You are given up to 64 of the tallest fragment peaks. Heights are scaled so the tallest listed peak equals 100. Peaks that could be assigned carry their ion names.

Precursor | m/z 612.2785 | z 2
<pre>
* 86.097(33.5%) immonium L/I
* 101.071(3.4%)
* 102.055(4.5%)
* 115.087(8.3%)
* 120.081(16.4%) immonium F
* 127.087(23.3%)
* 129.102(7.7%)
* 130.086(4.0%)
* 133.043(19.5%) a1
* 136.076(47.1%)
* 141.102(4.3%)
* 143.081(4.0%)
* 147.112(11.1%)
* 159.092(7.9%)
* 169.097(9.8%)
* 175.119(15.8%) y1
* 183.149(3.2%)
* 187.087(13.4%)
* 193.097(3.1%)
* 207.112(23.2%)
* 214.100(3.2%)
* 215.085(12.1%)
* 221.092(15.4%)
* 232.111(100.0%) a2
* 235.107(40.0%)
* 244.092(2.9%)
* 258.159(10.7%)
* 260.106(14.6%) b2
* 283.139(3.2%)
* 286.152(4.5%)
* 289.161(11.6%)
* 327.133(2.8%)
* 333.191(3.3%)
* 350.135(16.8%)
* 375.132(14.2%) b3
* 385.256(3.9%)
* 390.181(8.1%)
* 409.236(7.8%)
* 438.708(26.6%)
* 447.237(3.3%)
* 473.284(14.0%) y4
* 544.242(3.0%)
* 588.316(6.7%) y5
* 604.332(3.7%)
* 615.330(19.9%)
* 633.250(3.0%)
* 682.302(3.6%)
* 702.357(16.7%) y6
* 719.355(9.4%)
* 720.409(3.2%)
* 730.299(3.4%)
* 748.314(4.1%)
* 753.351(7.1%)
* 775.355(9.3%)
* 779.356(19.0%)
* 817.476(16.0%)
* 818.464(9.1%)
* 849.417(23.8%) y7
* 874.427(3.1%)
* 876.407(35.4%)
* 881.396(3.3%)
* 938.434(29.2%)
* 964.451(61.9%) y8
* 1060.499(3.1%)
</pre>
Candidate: C[Carbamidomethyl]VDFNDNALR
How sure: very strong
Not ruled out: n/a
Mods: carbamidomethylation on C1
Chemical formula: C50H78N16O18S
Monoisotopic mass: 1222.5401 Da
Cleavages seen: 6 of 9
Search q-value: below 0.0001
Protein match: GH05406p (mRpS30, Q9VXP3)
Position in protein: 426-435
Organism: Drosophila melanogaster
Observed mass: 1222.542 Da

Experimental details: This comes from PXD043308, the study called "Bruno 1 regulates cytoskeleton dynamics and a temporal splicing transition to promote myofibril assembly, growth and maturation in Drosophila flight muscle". The sample comes from Drosophila melanogaster. The sample: material: flight muscle. The peptides come from proteins digested with trypsin. Mass spectrometer: Q Exactive HF. Fragmentation method: HCD.